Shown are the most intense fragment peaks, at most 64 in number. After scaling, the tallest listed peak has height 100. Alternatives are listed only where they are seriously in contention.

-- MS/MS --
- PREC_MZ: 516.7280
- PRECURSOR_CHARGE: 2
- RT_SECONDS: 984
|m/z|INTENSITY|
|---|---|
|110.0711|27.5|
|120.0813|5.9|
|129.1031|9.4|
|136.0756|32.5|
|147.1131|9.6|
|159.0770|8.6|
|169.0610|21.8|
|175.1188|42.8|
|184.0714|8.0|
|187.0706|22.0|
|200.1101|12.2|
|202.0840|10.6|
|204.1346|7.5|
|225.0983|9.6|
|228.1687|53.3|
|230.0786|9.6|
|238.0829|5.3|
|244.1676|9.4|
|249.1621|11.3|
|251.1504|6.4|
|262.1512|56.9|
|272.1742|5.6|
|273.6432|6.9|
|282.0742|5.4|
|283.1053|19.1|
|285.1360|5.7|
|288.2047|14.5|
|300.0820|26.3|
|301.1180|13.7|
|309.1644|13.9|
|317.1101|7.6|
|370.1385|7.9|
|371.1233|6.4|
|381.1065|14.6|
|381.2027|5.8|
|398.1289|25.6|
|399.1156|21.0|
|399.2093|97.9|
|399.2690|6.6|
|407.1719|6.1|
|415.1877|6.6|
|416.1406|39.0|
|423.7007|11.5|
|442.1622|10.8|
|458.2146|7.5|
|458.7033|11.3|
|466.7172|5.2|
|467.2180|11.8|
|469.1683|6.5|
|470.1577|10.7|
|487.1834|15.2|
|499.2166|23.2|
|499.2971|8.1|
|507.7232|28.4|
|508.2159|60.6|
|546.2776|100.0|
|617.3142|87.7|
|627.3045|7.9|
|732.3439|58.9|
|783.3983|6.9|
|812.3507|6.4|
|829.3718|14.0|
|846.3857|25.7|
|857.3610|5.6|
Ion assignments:
imm(H): 110.07
imm(F): 120.08
a2: 159.08
b2-H2O: 169.06
y1: 175.12
SN-H2O internal: 184.07
b2: 187.07
SN internal: 202.08
HS internal: 225.10
ND internal: 230.08
y2: 262.15
y4++: 273.64
b3-H2O: 283.11
FH internal: 285.14
b3: 301.12
y5++: 309.16
SND internal: 317.11
y3-H2O: 381.20
b4-H2O: 398.13
b4-NH3: 399.12
y3: 399.21
y7-NH3++: 415.19
b4: 416.14
y7++: 423.70
y8-H2O++: 458.21
y8-NH3++: 458.70
y8++: 467.22
b5-H2O: 469.17
b5-NH3: 470.16
b5: 487.18
prec-H2O++: 507.72
prec-NH3++: 508.22
y4: 546.28
y5: 617.31
y6: 732.34
y7-NH3: 829.37
y7: 846.39
Best hit: [+27.9949]-ASNDAFHSR
Est. probability: 90%
Chemical formula: C42H61N15O16; Monoisotopic mass: 1031.4421 Da; Precursor error: -0.6 ppm; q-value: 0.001; From protein: Cystatin C (CST3, A0A3Q2I5T2); Location: 62-70; Precursor neutral mass: 1031.441 Da

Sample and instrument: This one is from Equus caballus. The sample: material: spermatozoa (semen pellet). Proteolytic enzyme: trypsin. The mass spectrometer used was Q Exactive HF, with HCD as the fragmentation method.